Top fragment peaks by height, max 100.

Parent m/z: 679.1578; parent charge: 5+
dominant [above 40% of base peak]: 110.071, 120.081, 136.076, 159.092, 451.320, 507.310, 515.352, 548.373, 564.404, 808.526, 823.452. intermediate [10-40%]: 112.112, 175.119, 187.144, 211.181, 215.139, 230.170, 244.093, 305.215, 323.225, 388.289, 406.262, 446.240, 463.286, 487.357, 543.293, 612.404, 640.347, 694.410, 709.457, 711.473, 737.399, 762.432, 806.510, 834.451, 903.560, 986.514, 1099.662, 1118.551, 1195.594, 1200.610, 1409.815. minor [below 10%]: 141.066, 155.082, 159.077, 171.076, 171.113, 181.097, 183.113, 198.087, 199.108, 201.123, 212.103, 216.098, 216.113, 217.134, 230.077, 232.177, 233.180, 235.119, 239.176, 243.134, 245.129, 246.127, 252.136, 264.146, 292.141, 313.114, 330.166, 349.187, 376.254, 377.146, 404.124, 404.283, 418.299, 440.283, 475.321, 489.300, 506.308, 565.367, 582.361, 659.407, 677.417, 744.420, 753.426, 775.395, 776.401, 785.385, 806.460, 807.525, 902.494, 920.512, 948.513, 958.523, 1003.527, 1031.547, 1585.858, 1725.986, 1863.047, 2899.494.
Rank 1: (tmtpro)-TTPTGWTLDQC(cam)IQTGVDNPGHPFIK(tmtpro)
Match confidence: 90%
Calculated mass: 3390.7528 Da | Precursor error: -0.0 ppm | Share of listed intensity explained: 39% | Cleavages seen: 10 of 24 | Order not fixed by the main ion series: P3-G5, T7-Q13, T14-N18, P19-H21
Peak annotations: 110.071 is immonium H | 120.081 is immonium F | 159.092 is immonium W | 292.141 is internal PGH | 305.215 is intact tag | 330.166 is internal TLD | 404.124 is internal DQC(cam) | 406.262 is b(1) | 451.320 is y(1) | 489.300 is b(2)-H2O | 507.310 is b(2) | 564.404 is y(2) | 711.473 is y(3) | 744.420 is b(5)-H2O | 762.432 is b(5) | 808.526 is y(4) | 920.512 is a(6) | 948.513 is b(6) | 1031.547 is b(7)-H2O | 1099.662 is y(7) | 1585.858 is y(12)

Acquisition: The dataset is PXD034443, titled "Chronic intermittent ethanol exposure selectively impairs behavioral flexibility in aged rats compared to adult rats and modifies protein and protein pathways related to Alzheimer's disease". Sample source (organism): Rattus norvegicus. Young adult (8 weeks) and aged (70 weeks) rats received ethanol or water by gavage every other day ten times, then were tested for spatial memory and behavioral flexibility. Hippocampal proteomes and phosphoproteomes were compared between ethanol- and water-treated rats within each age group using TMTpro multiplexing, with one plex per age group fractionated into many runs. Sample details: material: hippocampus; time: young adult (8 weeks old at start); tmt mix: ethanol gavage and water gavage rats; fraction: 6. Proteins were cut into peptides with trypsin. Mass spectrometer used: Q Exactive HF.